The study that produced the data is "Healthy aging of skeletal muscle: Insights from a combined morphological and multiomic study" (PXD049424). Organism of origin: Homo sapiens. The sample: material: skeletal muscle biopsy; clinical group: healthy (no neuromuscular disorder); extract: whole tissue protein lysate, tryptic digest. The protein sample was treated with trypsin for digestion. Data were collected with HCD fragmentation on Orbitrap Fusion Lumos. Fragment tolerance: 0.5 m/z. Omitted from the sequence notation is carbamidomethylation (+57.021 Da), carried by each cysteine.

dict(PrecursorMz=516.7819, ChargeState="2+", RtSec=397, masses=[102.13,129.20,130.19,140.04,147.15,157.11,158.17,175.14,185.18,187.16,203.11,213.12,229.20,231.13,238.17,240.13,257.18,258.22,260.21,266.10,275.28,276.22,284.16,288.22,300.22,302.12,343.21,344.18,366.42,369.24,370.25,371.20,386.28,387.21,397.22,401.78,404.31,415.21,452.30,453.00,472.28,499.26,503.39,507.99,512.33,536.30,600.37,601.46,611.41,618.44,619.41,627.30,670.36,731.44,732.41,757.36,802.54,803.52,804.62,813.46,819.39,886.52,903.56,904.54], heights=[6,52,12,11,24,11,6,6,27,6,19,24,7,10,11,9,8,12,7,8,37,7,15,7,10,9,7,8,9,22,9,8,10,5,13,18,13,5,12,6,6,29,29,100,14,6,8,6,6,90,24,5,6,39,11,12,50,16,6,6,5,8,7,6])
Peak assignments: [(147.15, "y1 +K"), (275.28, "y2 +K"), (404.31, "y3 +E"), (503.39, "y4 +V"), (618.44, "y5 +D"), (731.44, "y6 +I"), (366.42, "y6^2"), (802.54, "y7 +A"), (401.78, "y7^2"), (903.56, "y8 +T"), (452.30, "y8^2"), (231.13, "b2 +ET"), (302.12, "b3 +A"), (415.21, "b4 +I"), (886.52, "b8"), (129.20, "y1-18"), (257.18, "y2-18"), (258.22, "y2-17"), (386.28, "y3-18"), (600.37, "y5-18"), (213.12, "b2-18"), (284.16, "b3-18"), (397.22, "b4-18"), (512.33, "b5-18"), (611.41, "b6-18"), (102.13, "a1"), (203.11, "a2"), (507.99, "precursor-18^2"), (619.41, "y5 iso1"), (732.41, "y6 iso1"), (803.52, "y7 iso1")]
Rank 1: ETAIDVEKK (confident)
Elemental formula: C44H77N11O17
Calculated monoisotopic mass: 1031.5499 Da
Error: -0.6 ppm
Share of listed intensity explained: 70%
Bonds covered: 8 of 8
Taxon: Homo sapiens
Neutral mass: 1031.549 Da
Stretches of unproven order: none